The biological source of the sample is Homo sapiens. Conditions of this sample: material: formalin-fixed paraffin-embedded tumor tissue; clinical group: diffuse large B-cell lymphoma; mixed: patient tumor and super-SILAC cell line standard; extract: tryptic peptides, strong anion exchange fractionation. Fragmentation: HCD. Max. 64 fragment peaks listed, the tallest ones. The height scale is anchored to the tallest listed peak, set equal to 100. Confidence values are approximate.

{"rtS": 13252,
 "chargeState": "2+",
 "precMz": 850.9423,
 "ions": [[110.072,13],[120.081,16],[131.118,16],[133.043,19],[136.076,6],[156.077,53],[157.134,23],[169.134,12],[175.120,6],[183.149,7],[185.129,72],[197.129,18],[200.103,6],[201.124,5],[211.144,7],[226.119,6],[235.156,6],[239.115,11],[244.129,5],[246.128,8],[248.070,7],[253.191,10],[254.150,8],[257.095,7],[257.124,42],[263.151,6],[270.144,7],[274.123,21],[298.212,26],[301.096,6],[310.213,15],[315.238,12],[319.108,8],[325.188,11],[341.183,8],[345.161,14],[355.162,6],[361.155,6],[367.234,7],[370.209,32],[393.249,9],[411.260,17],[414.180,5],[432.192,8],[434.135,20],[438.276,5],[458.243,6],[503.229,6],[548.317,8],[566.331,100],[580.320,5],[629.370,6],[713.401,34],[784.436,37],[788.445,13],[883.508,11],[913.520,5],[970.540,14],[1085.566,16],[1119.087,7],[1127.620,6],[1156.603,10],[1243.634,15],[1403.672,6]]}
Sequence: LALC[+57.0215]SADSVAFPVLTH - 0.99
PTMs: carbamidomethylation on C4 | Molecular formula: C76H121N19O23S | Theoretical neutral mass: 1699.8603 Da | Mass error: +5.7 ppm | Neutral mass: 1699.870 Da
Peak annotations: 156.077 (y_1) | 257.124 (y_2) | 370.209 (y_3) | 566.331 (y_5) | 713.401 (y_6) | 784.436 (y_7) | 883.508 (y_8) | 970.540 (y_9) | 1085.566 (y_10) | 1156.603 (y_11) | 1243.634 (y_12) | 1403.672 (y_13) | 185.129 (b_2) | 298.212 (b_3) | 458.243 (b_4) | 239.115 (y_2-H2O) | 548.317 (y_5-H2O) | 157.134 (a_2) | 169.134 (int(PV-CO)) | 197.129 (int(PV)) | 246.128 (int(LC[+57.0215]-CO)) | 248.070 (int(C[+57.0215]S)) | 274.123 (int(LC[+57.0215])) | 301.096 (int(C[+57.0215]SA-H2O)) | 310.213 (int(PVL)) | 319.108 (int(C[+57.0215]SA)) | 345.161 (int(ALC[+57.0215])) | 361.155 (int(LC[+57.0215]S)) | 411.260 (int(PVLT)) | 432.192 (int(ALC[+57.0215]S)) | 434.135 (int(C[+57.0215]SAD)) | 110.072 (immonium H) | 120.081 (immonium F) | 133.043 (immonium C(cam))